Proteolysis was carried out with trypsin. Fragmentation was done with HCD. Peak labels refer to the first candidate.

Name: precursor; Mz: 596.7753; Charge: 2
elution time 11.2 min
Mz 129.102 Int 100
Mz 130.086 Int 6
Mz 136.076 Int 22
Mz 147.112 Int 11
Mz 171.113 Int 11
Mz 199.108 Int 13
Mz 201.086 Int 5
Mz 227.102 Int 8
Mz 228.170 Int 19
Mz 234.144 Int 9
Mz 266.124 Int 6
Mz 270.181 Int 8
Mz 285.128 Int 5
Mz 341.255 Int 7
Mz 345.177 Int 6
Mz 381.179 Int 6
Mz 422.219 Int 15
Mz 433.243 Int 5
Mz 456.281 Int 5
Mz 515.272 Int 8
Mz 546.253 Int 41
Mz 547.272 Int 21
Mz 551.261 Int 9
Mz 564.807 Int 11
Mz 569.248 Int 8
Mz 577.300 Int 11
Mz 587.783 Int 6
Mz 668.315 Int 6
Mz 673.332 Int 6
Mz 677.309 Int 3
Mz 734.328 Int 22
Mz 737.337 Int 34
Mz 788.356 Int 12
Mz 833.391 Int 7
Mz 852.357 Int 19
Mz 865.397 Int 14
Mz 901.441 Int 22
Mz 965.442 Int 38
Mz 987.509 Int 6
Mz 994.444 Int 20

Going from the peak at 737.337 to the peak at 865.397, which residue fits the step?
The residue mass of glutamine (Q) is 128.059, which matches the gap of 128.060.

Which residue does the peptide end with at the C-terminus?
The residue is lysine (K).

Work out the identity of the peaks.
147.112: y1
422.219: y4
551.261: y5
737.337: y6
865.397: y7
994.444: y8
546.253: y9^2+
199.108: b2
129.102: y1-H2O
130.086: y1-NH3
171.113: a2
587.783: precursor-H2O^2+

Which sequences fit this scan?
TPEQWESSTK
Certainty: 99%
Other candidates: none close